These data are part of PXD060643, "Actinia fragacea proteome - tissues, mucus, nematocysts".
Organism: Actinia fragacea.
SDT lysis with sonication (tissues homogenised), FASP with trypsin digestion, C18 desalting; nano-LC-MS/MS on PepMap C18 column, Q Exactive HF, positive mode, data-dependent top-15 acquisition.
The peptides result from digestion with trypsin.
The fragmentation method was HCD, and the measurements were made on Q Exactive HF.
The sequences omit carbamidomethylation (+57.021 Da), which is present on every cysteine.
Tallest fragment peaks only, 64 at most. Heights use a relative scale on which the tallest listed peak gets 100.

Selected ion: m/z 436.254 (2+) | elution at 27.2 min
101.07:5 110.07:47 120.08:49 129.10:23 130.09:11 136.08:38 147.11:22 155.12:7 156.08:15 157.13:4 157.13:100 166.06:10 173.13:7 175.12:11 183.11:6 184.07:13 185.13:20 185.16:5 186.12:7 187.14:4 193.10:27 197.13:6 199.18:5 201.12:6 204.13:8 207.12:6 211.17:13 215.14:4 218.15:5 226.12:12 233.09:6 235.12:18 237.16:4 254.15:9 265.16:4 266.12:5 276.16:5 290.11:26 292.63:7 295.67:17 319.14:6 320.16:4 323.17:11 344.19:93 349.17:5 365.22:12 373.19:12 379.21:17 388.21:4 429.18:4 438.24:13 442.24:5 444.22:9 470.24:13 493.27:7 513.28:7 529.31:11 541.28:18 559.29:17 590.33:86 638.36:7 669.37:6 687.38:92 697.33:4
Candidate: ALPPQFAK (confident)
Modified residues: none; Molecular formula: C42H66N10O10; Calculated monoisotopic mass: 870.4963 Da; Explained intensity: 59%; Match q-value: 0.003; Measured neutral mass: 870.493 Da
Ions assigned:
* 157.13 = a_2+
* 344.19 = y_6++
* 687.38 = y_6+
* 590.33 = y_5+
* 120.08 = Imm-F
* 129.10 = y_1-H2O+
* 147.11 = y_1+
* 185.13 = b_2+
* 541.28 = internal PPQFA
* 295.67 = y_5++
* 470.24 = internal PPQF
* 373.19 = internal PQF
* 365.22 = y_3+
* 226.12 = internal PQ
* 130.09 = y_1-NH3+
* 323.17 = internal PPQ
* 444.22 = internal PQFA
* 493.27 = y_4+
* 201.12 = y_2-NH3+
* 218.15 = y_2+
* 101.07 = Imm-Q